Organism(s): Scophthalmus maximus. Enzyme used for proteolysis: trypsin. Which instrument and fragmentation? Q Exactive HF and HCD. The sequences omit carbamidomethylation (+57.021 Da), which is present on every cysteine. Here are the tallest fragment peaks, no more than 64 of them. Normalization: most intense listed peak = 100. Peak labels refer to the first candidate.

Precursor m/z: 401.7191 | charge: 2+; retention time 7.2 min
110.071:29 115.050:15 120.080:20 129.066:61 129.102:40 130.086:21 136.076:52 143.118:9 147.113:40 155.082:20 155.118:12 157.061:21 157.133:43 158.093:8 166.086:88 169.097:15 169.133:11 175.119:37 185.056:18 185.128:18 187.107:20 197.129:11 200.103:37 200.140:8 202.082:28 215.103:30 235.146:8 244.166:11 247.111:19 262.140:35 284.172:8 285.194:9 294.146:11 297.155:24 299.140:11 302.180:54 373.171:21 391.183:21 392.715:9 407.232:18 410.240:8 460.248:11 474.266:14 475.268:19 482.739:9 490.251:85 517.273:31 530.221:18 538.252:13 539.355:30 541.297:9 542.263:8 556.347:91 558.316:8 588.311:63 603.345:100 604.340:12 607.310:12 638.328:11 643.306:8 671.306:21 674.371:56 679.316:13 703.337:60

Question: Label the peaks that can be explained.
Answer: 129.07 = b(2), 129.10 = y(1)-H2O, 130.09 = y(1)-NH3, 147.11 = y(1), 200.10 = b(3), 262.14 = y(2), 373.17 = y(3)-H2O, 391.18 = y(3), 392.72 = prec-H2O^2+, 490.25 = y(4), 541.30 = b(6), 674.37 = y(6)

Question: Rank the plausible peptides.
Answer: GAAIVEDK (secure)